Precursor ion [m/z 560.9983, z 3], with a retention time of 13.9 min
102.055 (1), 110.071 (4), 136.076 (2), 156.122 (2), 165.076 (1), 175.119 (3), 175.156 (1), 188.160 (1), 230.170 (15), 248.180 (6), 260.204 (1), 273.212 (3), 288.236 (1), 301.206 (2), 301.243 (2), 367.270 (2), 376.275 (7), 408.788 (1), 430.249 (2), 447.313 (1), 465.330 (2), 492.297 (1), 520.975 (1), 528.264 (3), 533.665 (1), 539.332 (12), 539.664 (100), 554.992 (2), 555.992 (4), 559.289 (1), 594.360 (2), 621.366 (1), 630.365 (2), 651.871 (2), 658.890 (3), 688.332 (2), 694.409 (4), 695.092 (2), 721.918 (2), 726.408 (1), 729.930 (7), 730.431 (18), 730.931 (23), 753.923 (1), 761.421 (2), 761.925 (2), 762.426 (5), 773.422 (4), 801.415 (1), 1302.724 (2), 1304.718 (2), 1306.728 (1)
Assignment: (tmt)-AEEEIM(ox)K(tmt)K(tmt)
Chance of being right: 90%
PTMs: a TMT 6/10/11-plex tag on the N-terminus, oxidation on M6, a TMT 6/10/11-plex tag on K7 and a TMT 6/10/11-plex tag on K8
Formula: C65[13C]12H132N13[15N]3O22S
Monoisotopic mass: 1679.9736 Da
Precursor error: -0.3 ppm
Matched intensity: 52%
Cleavages seen: 7 of 7
Source protein: Insulin-like growth factor 2 mRNA-binding protein 3 (IGF2BP3, Q5ZLP8)
Protein's organism: Gallus gallus
Precursor neutral mass: 1679.973 Da
Order not shown by the fragments: none
What each peak is: y1 +K(tmt) at 376.275 | y2²⁺ +K(tmt) at 367.270 | b1 +(tmt)-A at 301.206 | b2 +E at 430.249 | b3 +E at 559.289 | b4 +E at 688.332 | b5 +I at 801.415 | a1 at 273.212 | a5 at 773.422 | precursor-CH4SO³⁺ at 539.664 | precursor-H2O³⁺ at 554.992 | imm(E) at 102.055 | intact tag at 230.170

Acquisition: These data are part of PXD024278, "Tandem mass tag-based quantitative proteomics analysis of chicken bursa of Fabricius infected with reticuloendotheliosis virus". Taxon: Gallus gallus. Conditions of this sample: strain: specific-pathogen-free chicken; material: bursa of Fabricius; fraction: 5. The proteins underwent trypsin digestion. Acquired on Q Exactive Plus with HCD.